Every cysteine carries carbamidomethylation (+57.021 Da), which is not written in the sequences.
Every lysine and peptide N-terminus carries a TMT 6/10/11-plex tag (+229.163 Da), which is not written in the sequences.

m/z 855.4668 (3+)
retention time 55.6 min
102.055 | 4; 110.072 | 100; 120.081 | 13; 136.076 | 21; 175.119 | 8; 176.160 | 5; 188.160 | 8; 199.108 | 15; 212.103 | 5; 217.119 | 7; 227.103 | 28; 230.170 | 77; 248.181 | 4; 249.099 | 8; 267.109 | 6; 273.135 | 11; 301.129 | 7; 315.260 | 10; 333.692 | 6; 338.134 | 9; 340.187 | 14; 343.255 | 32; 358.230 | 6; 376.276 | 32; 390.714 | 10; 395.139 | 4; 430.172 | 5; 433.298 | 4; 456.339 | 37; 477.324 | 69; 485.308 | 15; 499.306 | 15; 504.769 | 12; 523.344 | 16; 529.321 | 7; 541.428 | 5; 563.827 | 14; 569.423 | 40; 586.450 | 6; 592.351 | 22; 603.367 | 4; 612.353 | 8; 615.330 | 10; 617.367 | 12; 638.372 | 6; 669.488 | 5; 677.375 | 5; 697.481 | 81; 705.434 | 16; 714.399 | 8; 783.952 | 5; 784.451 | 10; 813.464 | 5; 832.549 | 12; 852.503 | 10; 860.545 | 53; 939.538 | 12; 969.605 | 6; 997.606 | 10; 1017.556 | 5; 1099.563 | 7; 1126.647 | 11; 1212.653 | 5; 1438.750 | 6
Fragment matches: 376.276: y1+ +K | 477.324: y2+ +T | 592.351: y3+ +D | 705.434: y4+ +L | 852.503: y5+ +F | 939.538: y6+ +S | 1099.563: y7+ +C | 1212.653: y8+ +L | 1438.750: y10+ +PE | 343.255: b1+ +L | 456.339: b2+ +L | 569.423: b3+ +I | 697.481: b4+ +Q | 860.545: b5+ +Y | 997.606: b6+ +H | 499.306: b6++ | 1126.647: b7+ +E | 563.827: b7++ | 612.353: b8++ +P | 315.260: a1+ | 541.428: a3+ | 669.488: a4+ | 832.549: a5+ | 969.605: a6+ | 199.108: EP-CO internal | 227.103: EP internal | 249.099: HE-H2O internal | 267.109: HE internal | 273.135: YH-CO internal | 301.129: YH internal | 340.187: PEL internal | 395.139: CSF internal | 430.172: YHE internal | 102.055: imm E | 110.072: imm H | 120.081: imm F | 136.076: imm Y | 230.170: whole tag
Peptide: LLIQYHEPELCSFLDTK
Conf.: 99%
Molecular formula: C112[13C]8H188N24[15N]2O33S
Mass error: +0.9 ppm
Intensity explained: 81%
Backbone bonds with an ion: 16 of 16
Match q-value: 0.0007
Organism: Mus musculus
Measured neutral mass: 2563.379 Da
Order not fixed by the main ion series: none

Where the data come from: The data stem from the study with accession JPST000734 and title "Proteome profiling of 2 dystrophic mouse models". The biological material was derived from Mus musculus. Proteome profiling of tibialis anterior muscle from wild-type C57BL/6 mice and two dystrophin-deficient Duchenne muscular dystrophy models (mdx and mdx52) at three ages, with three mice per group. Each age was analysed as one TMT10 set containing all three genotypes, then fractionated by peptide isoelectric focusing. The peptides result from digestion with trypsin. The peptide ions were fragmented by HCD; the mass spectrometer was Q Exactive.